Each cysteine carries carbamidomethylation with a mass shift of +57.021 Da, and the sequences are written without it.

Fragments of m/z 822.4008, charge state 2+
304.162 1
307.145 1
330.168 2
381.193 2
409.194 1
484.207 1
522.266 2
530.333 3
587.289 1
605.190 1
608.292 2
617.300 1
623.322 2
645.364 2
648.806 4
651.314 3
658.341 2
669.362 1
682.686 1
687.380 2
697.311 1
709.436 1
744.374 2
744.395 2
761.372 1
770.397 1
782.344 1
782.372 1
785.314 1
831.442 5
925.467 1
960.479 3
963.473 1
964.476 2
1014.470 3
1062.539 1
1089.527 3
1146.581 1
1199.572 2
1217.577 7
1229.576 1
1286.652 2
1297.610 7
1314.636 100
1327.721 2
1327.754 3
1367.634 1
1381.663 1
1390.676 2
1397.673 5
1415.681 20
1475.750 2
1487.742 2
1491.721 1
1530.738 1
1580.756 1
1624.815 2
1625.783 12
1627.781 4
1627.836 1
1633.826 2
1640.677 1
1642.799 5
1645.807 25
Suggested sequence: DLTPQEEWDLLER - 0.99
Monoisotopic mass: 1642.7839 Da
Matched intensity: 59%
Bond coverage: 9 of 12
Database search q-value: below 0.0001
Fragment matches: y2+ at 304.162, b3+ at 330.168, internal PQEE at 484.207, y4+ at 530.333, y5+ at 645.364, y10-H2O++ at 648.806, internal PQEEWD at 785.314, y6+ at 831.442, y7+ at 960.479, y8+ at 1089.527, y9-H2O+ at 1199.572, y9+ at 1217.577, y10-NH3+ at 1297.610, y10+ at 1314.636, y11-H2O+ at 1397.673, y11+ at 1415.681

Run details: Organism(s): Chryseobacterium nematophagum. Sample details: material: culture supernatant (secreted proteins); time: overnight culture; extract: TCA precipitation. The digestion used trypsin. Which instrument? timsTOF HT.